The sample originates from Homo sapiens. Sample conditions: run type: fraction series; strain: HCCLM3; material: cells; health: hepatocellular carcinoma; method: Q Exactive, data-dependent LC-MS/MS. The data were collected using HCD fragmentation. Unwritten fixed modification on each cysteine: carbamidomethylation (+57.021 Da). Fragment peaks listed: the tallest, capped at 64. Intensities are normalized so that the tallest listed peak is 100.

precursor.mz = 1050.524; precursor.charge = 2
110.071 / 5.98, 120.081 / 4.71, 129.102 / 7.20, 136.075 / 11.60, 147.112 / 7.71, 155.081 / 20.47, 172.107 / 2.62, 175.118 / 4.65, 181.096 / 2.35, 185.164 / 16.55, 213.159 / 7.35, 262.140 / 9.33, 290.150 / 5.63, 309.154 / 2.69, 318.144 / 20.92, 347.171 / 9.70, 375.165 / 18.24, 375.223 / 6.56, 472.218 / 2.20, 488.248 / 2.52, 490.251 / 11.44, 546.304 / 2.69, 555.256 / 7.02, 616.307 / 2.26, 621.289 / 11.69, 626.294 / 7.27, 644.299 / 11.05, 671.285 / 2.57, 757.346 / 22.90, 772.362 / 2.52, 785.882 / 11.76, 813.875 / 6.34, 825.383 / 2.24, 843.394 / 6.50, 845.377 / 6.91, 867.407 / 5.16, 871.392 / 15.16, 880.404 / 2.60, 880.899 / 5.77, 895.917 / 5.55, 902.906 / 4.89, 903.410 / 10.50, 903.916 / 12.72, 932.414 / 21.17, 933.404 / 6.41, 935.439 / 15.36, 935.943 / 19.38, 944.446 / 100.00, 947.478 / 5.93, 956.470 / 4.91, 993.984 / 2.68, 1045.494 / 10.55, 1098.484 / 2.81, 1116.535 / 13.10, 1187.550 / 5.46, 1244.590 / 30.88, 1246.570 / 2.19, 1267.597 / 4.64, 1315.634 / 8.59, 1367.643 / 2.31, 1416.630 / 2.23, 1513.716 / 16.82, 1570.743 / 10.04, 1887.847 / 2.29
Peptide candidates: {"IVPGYGPTAGAAISSHMDIDK": 0.99}
Calculated mass: 2099.0357 Da
Share of listed intensity explained: 69%
Source protein: Aldehyde dehydrogenase 1A1 (ALDH1A1, P00352)
Species: Homo sapiens
Neutral mass: 2099.033 Da
Annotated peaks: imm. H at 110.07, y1-H2O at 129.10, imm. Y at 136.08, y1 at 147.11, int. PG at 155.08, a2 at 185.16, b2 at 213.16, y2 at 262.14, int. PGY at 318.14, int. PGYG at 375.17, y3 at 375.22, int. PGYGP at 472.22, y4 at 490.25, y5 at 621.29, y16++ at 785.88, y7 at 845.38, y17++ at 867.41, y18++ at 895.92, y8 at 932.41, y19-H2O++ at 935.44, y19-NH3++ at 935.94, y19++ at 944.45, y20++ at 993.98, y9 at 1045.49, y10 at 1116.54, y11 at 1187.55, y12 at 1244.59, y13 at 1315.63, y15 at 1513.72, y16 at 1570.74